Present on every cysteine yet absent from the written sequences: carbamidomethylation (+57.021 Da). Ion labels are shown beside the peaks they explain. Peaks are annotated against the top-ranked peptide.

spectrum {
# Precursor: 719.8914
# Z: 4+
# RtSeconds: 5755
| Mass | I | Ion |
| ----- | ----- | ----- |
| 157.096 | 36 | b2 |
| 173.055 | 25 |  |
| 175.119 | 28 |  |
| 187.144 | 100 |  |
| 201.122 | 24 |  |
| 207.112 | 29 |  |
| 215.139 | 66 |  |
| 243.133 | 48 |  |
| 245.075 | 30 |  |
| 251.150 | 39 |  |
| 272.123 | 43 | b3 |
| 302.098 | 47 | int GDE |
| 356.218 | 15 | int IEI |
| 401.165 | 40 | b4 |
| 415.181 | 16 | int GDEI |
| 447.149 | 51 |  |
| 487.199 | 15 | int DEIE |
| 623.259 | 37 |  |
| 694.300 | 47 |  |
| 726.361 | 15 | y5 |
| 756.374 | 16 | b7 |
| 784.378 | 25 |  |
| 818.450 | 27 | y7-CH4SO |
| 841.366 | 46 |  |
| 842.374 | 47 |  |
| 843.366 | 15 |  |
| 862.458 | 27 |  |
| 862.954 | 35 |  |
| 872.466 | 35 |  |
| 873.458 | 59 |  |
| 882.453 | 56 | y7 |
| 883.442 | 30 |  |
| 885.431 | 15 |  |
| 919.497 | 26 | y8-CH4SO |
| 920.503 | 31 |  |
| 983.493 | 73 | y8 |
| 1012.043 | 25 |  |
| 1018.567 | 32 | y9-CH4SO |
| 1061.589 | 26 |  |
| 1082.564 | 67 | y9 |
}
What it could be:
- VGDEIEIVGLRPTQSTVVTGVEM[+15.9949]FRK | 90%
Mods: oxidation on M23
Precursor error: +8.7 ppm
Cleavages seen: 8 of 25
Protein match: Elongation factor Tu (tufB, A0A0K2G9S8)
Protein positions: 246-271
Neutral mass: 2875.536 Da
Order not shown by the fragments: V1-G2, I5-I7, V8-V17, G20-V21, E22-K26

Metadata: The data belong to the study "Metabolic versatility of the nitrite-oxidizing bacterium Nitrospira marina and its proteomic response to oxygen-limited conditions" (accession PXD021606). The sample was sourced from Nitrospira marina Nb-295. Conditions of this sample: strain: Nb-295; material: cells. Digested with trypsin. Measured on Q Exactive.